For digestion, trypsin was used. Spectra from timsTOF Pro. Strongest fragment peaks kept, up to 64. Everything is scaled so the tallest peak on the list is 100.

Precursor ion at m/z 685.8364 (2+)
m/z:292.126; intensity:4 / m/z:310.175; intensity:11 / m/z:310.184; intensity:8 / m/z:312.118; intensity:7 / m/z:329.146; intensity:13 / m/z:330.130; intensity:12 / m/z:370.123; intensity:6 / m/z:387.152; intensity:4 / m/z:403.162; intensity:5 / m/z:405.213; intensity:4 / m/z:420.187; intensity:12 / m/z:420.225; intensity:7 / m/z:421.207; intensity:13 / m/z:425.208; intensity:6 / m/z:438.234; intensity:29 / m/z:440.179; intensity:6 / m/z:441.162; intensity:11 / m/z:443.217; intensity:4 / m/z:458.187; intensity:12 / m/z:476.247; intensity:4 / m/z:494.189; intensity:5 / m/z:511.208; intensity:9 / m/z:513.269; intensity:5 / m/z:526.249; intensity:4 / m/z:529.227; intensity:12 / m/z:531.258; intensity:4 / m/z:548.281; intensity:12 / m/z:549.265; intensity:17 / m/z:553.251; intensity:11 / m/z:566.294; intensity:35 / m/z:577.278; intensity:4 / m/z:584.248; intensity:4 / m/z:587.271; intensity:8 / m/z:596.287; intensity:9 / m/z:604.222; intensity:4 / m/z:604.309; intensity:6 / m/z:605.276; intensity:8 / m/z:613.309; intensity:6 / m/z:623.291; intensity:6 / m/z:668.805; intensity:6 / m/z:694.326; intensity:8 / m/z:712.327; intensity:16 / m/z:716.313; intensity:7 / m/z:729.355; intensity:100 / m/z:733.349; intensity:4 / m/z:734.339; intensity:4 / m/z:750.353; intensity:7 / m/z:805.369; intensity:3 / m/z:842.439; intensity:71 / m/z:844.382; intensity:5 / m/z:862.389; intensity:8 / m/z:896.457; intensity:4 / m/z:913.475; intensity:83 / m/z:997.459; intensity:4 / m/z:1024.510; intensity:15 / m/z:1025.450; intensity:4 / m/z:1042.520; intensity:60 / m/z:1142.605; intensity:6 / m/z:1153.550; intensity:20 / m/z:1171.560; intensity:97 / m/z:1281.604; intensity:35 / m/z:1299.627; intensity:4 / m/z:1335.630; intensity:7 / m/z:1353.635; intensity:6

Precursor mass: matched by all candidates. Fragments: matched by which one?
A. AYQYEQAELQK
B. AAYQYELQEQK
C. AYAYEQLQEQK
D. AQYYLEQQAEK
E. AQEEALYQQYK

Final answer: E, AQEEALYQQYK. Matched b and y ions by option: 1 for A, 1 for B, 1 for C, 2 for D and 13 for E.

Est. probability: 99%
Interpreted peaks:
- y2, 310.175
- y3, 438.234
- y4, 566.294
- y5, 729.355
- y6, 842.439
- y7, 913.475
- y8, 1042.520
- y9, 1171.560
- y10, 1299.627
- b3, 329.146
- b4, 458.187
- b5, 529.227
- b7, 805.369
- y3-18, 420.225
- y3-17, 421.207
- y4-18, 548.281
- y4-17, 549.265
- y5-17, 712.327
- y7-17, 896.457
- y8-18, 1024.510
- y9-18, 1153.550
- y9-18^2, 577.278
- y10-18, 1281.604
- b3-17, 312.118
- b4-18, 440.179
- b4-17, 441.162
- b5-18, 511.208
- int(YQ), 292.126
- int(EEA), 330.130
- int(QEE), 387.152
- int(LYQ), 405.213
- int(YQQ), 420.187
- int(ALYQ), 476.247